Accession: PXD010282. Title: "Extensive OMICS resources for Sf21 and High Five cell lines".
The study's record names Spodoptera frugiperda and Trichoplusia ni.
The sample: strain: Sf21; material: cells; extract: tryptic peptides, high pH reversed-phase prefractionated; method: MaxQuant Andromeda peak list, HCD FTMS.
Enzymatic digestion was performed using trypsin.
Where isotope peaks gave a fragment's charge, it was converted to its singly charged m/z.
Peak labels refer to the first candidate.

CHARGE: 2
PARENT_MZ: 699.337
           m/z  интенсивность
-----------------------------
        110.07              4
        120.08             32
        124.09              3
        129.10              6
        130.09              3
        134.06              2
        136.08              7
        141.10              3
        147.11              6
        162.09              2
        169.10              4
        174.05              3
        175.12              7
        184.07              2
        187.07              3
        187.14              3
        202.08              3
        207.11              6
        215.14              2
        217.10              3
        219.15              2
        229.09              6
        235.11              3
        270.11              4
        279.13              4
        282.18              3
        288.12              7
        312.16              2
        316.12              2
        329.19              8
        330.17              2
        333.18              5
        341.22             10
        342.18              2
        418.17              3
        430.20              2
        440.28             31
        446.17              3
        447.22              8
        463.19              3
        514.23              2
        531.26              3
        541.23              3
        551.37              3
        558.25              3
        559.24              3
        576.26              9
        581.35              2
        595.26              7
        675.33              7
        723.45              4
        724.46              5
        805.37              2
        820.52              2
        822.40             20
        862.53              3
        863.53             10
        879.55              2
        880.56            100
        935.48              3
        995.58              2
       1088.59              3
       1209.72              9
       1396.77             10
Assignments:
| m/z | ion |
|---|---|
| 147.11 | y1 |
| 333.18 | y3 |
| 447.22 | y4 |
| 576.26 | y5 |
| 675.33 | y6 |
| 935.48 | y8 |
| 235.11 | b2 |
| 463.19 | b4 |
| 129.10 | y1-H2O |
| 130.09 | y1-NH3 |
| 430.20 | y4-NH3 |
| 558.25 | y5-H2O |
| 217.10 | b2-H2O |
| 446.17 | b4-NH3 |
| 559.24 | b5-NH3 |
| 207.11 | a2 |
| 316.12 | internal SNN |
| 342.18 | internal NNI |
| 120.08 | imm(F) |
Top candidate: FSNNIFVENGEK
Estimated probability: 0.99
Could also be: none
Molecular formula: C62H92N16O21
Share of listed intensity explained: 25%
Cleavages seen: 7 of 11
From protein: Hexosyltransferase (LOC118262662, A0A2H1VJ31)
Residues: 80-91
Organism: Spodoptera frugiperda
Residues the ladder does not order: F1-S2, I5-F6, G10-E11